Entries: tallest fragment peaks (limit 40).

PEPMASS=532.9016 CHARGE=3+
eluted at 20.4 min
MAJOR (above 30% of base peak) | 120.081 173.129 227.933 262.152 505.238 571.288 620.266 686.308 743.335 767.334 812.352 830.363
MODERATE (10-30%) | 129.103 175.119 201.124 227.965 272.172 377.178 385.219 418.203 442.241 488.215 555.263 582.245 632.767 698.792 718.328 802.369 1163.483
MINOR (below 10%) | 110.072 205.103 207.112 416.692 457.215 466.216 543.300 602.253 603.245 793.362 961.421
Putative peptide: RLDGEDGSFDQDSR
Confidence: 0.99
Formula: C63H97N21O28 | Mass error: +1.1 ppm | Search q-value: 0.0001 | Order taken from the database: R1-D3
Matched peaks: 175.12 = y1 | 262.15 = y2 | 377.18 = y3 | 505.24 = y4 | 620.27 = y5 | 767.33 = y6 | 385.22 = b3 | 442.24 = b4 | 571.29 = b5 | 686.31 = b6 | 743.34 = b7 | 830.36 = b8 | 488.22 = y4-NH3 | 602.25 = y5-H2O | 603.25 = y5-NH3 | 812.35 = b8-H2O | 802.37 = a8 | 120.08 = Imm-F

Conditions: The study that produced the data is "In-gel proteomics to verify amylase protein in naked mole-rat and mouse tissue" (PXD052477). Species listed for the study: Mus musculus and Heterocephalus glaber. Experimental condition: extract: in-gel tryptic digest. Enzyme used for proteolysis: trypsin. The spectra come from Orbitrap Exploris 480, and fragmentation was by HCD.